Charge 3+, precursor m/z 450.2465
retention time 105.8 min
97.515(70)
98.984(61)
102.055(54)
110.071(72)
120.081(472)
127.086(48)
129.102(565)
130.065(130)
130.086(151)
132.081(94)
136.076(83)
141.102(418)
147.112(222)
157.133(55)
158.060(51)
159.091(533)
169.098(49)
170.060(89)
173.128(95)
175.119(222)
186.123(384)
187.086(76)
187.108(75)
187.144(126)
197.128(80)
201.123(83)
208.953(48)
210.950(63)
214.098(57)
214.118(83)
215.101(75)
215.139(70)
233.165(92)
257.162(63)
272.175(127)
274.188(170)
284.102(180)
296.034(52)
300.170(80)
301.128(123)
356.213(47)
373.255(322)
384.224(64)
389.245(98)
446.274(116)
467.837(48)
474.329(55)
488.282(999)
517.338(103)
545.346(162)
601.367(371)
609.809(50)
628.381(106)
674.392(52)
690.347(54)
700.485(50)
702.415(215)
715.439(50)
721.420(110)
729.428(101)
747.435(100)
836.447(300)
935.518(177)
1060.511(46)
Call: IWNVDGFKLEK (near certain)
Modifications: none
Formula: C64H97N15O17
Error: -0.8 ppm
Precursor neutral mass: 1347.718 Da
Order not shown by the fragments: I1-W2, G6-F7, L9-E10
Peak assignments: 129.102 = y(1)-H2O | 159.091 = imm(W) | 120.081 = imm(F) | 836.447 = y(7) | 147.112 = y(1) | 935.518 = y(8) | 130.086 = y(1)-NH3 | 272.175 = a(2) | 721.420 = y(6) | 517.338 = y(4) | 389.245 = y(3) | 300.170 = b(2) | 102.055 = imm(E) | 609.809 = y(10)-NH3++
Looks chimeric with: KLFGVTTLDVVR [z=3] - 175.119 = y(1) | 274.188 = y(2) | 373.255 = y(3) | 446.274 = b(4) | 488.282 = y(4) | 545.346 = b(5) | 601.367 = y(5) | 702.415 = y(6) | 747.435 = b(7)

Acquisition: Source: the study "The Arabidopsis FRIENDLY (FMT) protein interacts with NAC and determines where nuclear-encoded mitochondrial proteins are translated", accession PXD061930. Material from Arabidopsis thaliana was analysed. The proteins underwent trypsin digestion. What were the spectra measured on? Q Exactive Plus.